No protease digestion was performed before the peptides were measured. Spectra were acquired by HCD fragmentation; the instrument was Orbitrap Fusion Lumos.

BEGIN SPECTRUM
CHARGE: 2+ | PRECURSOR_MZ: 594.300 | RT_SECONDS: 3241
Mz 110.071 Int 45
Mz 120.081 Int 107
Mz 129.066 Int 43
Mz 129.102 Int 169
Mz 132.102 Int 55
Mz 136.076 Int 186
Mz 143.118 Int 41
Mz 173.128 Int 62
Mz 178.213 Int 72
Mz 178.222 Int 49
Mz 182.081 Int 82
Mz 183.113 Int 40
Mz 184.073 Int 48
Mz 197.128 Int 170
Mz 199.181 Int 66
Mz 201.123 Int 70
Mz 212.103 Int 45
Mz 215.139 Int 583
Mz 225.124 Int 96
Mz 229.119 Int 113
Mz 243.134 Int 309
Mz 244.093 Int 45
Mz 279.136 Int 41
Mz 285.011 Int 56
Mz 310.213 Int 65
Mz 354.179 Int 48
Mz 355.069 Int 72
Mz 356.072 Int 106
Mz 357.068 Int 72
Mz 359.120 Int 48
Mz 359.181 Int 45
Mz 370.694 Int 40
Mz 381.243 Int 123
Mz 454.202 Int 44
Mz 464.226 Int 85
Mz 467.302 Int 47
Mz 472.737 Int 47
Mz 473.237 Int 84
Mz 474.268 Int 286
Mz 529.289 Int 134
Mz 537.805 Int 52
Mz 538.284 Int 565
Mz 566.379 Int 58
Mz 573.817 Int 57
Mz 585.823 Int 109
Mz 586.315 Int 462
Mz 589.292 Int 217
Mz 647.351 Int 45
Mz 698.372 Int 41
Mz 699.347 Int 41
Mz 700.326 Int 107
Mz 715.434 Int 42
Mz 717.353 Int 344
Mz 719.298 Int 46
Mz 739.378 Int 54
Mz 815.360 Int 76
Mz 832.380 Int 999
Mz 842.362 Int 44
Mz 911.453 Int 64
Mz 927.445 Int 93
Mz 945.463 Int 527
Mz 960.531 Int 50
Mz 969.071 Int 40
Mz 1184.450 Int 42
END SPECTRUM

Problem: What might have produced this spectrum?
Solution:
1. ELIDQDARDL (confidence 99%)

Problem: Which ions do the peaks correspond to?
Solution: 132.102 is y1 | 215.139 is a2 | 225.124 is b2-H2O | 229.119 is y2-H2O | 243.134 is b2 | 244.093 is internal-DQ | 359.120 is internal-DQD | 359.181 is y6^2 | 464.226 is y8-H2O^2 | 473.237 is y8^2 | 474.268 is y4 | 589.292 is y5 | 699.347 is y6-H2O | 700.326 is y6-NH3 | 717.353 is y6 | 815.360 is y7-NH3 | 832.380 is y7 | 927.445 is y8-H2O | 945.463 is y8

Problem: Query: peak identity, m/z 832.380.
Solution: Ion y7 is the peak at m/z 832.380: the last 7 residues (DQDARDL), charge 1+.

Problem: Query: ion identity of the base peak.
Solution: The signal at m/z 832.380 is annotated y7: the last 7 residues (DQDARDL), charge 1+.

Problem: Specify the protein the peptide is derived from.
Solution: Annexin A2 (ANXA2, P07355), residues 189 to 198.

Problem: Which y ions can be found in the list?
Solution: y1, y4, y5, y6, y7 and y8.